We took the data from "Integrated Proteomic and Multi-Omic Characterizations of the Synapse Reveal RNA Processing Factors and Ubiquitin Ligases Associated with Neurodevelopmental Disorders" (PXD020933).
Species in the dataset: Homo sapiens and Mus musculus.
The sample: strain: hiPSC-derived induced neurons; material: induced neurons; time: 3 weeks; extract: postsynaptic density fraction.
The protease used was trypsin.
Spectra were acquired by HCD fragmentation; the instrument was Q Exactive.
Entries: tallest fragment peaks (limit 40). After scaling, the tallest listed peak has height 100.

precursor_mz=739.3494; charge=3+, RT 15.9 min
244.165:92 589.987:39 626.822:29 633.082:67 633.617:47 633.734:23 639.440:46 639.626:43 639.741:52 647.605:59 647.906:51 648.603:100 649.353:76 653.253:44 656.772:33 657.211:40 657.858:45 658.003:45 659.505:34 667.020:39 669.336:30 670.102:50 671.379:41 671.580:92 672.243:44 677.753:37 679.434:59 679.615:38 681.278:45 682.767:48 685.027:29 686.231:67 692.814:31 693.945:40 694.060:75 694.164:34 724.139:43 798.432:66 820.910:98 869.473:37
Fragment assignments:
ion	m/z
y2+	244.165
y7+	798.432
y15++	820.910
y8+	869.473
Putative peptide: ASTDNSPSSK(cam)AEDAPAKEEPK, probability 30%